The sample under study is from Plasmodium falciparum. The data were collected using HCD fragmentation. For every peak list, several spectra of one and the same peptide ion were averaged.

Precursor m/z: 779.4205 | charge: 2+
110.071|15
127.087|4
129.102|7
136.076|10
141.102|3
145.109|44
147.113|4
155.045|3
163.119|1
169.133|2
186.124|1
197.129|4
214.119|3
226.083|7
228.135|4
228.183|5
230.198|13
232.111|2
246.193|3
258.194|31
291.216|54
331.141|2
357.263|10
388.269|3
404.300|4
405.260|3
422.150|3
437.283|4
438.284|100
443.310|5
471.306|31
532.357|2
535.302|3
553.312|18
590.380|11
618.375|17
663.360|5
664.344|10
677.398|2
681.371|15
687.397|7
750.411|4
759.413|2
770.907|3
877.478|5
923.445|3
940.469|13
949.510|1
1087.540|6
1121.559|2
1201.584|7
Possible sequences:
#1 [+144.1021]-LVNFC[+57.0215]VQDFK[+144.1021] - confident
Bond coverage: 8 of 9; Stretches of unproven order: C5-V6
Assigned peaks:
cleaved tag: 145.109
int. VN-CO: 186.124
int. VN: 214.119
int. VQ: 228.135
a1: 230.198
b1: 258.194
y1: 291.216
b2: 357.263
int. NFC[+57.0215]: 422.150
y2: 438.284
a3: 443.310
b3: 471.306
y3-H2O: 535.302
y3: 553.312
a4: 590.380
b4: 618.375
y4-H2O: 663.360
y4-NH3: 664.344
y4: 681.371
prec-NH3(2+): 770.907
b6: 877.478
y6-NH3: 923.445
y6: 940.469
y7: 1087.540
y8: 1201.584